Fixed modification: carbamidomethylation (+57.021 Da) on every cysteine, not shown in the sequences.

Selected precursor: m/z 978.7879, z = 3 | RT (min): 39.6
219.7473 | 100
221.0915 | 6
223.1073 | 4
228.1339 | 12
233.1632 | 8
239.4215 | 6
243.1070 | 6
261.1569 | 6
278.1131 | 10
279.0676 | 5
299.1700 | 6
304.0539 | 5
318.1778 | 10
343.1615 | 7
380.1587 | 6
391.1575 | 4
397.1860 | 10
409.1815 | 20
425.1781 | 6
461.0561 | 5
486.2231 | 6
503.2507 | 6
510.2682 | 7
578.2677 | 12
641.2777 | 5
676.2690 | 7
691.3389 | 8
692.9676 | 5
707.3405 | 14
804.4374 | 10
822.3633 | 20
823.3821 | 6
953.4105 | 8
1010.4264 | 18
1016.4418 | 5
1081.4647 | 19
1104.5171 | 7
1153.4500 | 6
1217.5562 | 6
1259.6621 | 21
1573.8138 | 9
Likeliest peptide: GYGFINFENQQSAINAVAGMN(deam)GFNAGNK, 90%
Calculated mass: 2933.3403 Da
Precursor error: +0.5 ppm
Intensity explained: 38%
Cleavages seen: 11 of 27
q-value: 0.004
Protein match: RNA-binding protein, putative (PF3D7_1360900.1, C0H5J5)
Protein's organism: Plasmodium falciparum
Measured neutral mass: 2933.342 Da
Order not shown by the fragments: G1-Y2, I5-V17, G22-F23, N24-A25, N27-K28
Assigned peaks:
b2 221.09
int VAG 228.13
int NAG 243.11
y2 261.16
b3 278.11
int AIN 299.17
y3 318.18
int NFE 391.16
a4 397.19
b4 425.18
y5-NH3 486.22
y5 503.25
y7 707.34
y8 822.36
y9 953.41
y10 1010.43
y11 1081.46

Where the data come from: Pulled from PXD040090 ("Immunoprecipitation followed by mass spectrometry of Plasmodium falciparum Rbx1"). Source organism: Plasmodium falciparum 3D7. Recorded for this sample: genotype: episomal PfRbx1-myc expression; treatment: Myc-Trap immunoprecipitation; extract: anti-Myc immunoprecipitate eluate. The protein sample was treated with trypsin for digestion. Instrument: Q Exactive HF, HCD.